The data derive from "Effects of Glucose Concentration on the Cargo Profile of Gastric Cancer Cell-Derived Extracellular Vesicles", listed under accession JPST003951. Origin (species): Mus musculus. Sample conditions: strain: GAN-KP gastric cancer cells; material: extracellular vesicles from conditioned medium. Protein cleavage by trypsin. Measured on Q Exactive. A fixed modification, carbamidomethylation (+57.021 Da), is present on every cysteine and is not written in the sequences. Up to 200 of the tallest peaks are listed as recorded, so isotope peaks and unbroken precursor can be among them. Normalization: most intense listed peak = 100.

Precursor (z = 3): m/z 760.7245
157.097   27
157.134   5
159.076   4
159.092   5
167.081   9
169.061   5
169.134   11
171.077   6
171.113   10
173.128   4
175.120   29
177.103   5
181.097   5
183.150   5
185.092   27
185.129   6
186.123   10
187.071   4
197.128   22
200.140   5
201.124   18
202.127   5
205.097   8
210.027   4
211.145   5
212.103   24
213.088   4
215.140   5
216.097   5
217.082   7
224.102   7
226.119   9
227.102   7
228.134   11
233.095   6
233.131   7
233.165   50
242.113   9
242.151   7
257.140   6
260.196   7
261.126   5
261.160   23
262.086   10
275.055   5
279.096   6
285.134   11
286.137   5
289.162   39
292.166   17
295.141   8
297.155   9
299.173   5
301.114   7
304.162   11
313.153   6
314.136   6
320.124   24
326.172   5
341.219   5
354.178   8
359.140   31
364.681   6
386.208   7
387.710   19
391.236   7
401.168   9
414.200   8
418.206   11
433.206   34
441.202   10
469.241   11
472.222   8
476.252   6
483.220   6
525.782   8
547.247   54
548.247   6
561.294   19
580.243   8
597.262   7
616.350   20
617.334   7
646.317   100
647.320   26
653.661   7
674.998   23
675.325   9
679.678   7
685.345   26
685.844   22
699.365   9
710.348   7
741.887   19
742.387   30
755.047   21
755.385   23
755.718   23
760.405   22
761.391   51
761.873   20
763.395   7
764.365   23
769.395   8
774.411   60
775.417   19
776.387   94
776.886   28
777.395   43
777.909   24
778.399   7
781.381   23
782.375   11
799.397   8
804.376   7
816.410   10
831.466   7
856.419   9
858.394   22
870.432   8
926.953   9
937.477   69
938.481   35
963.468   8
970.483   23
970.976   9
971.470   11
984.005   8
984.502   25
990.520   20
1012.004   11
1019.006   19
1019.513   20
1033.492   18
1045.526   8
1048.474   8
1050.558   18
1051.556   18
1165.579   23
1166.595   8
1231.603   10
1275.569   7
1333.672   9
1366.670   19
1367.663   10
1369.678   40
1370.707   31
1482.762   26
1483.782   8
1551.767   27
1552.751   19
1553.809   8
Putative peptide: EGKGENLAIGFNIYKVEENR
Assignment confidence: fairly high
PTMs: none
Molecular formula: C100H158N28O33
Share of listed intensity explained: 30%
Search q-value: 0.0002
From protein: Calpain-5 (Capn5, Q3U2P3)
Taxon: Mus musculus
Precursor neutral mass: 2279.152 Da
Stretches of unproven order: E1-G2, K3-L7, I9-N12
Fragment annotation: 646.32 = y5; 937.48 = y7; 774.41 = y6; 547.25 = y4; 289.16 = y2; 938.48 = y7 M+1; 175.12 = y1; 647.32 = y5 M+1; 781.38 = b8-H2O; 755.72 = prec-NH3+++ M+2; 755.39 = prec-NH3+++ M+1; 755.05 = prec-NH3+++; 387.71 = y6++; 775.42 = y6 M+1; 1050.56 = y8; 1051.56 = y8 M+1; 418.21 = y3; 469.24 = y7++; 242.11 = b5-H2O++; 297.16 = b3-H2O; 525.78 = y8++; 799.40 = b8; 414.20 = internal GENL; 354.18 = b4-H2O; 301.11 = internal GEN; 597.26 = b6-H2O; 710.35 = b7-H2O; 391.24 = internal YKV; 242.15 = internal AIG; 548.25 = y4 M+1; 483.22 = b5-H2O; 476.25 = b10-H2O++; 364.68 = b7++; 299.17 = internal NLA; 169.06 = b2-H2O; 187.07 = b2; 159.08 = a2